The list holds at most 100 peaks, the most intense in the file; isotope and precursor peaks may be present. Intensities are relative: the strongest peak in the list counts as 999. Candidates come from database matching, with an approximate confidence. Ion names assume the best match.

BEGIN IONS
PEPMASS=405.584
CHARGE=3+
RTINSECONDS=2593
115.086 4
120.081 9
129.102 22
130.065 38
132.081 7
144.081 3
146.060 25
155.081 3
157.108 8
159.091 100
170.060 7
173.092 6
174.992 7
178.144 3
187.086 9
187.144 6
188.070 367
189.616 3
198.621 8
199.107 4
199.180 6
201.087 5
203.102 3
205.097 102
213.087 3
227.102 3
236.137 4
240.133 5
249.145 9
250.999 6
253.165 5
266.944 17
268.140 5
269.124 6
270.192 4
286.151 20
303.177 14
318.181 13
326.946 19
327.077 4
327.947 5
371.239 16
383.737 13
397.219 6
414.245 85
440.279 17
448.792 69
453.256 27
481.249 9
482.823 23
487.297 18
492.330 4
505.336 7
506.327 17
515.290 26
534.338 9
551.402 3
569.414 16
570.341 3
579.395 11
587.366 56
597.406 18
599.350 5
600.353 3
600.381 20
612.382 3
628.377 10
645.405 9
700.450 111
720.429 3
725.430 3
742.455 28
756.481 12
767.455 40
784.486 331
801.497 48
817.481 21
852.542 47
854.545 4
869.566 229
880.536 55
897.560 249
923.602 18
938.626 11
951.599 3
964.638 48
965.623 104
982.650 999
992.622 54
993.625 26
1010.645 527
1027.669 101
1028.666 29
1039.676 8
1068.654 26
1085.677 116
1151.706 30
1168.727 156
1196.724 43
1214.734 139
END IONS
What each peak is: 159.091: imm. W; 187.086: y1-H2O; 198.621: b3-H2O^2+; 205.097: y1; 249.145: b4-H2O^2+; 268.140: b2-H2O; 269.124: b2-NH3; 286.151: b2; 318.181: y2; 371.239: int. TLR; 383.737: b6-H2O^2+; 397.219: b3-NH3; 414.245: b3; 440.279: b7-H2O^2+; 487.297: a4; 515.290: b4; 570.341: y4-NH3; 587.366: y4; 600.381: a5; 628.377: b5; 700.450: y5; 767.455: b6-NH3; 801.497: y6; 869.566: a7; 880.536: b7-NH3; 897.560: b7; 982.650: a8; 1010.645: b8; 1214.734: prec
Assignment: REKTLRLLW (confidence 0.99)
Modified residues: none | Formula: C56H95N17O13 | Calculated monoisotopic mass: 1213.7295 Da | Explained intensity: 59% | Cleavages seen: 6 of 8 | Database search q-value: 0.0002 | Species: Homo sapiens | Measured neutral mass: 1213.730 Da

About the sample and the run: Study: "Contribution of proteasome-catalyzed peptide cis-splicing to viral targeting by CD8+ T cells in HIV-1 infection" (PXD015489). Material from Homo sapiens was analysed. Measurement was carried out with no protease digestion. What were the spectra measured on? Orbitrap Fusion Lumos.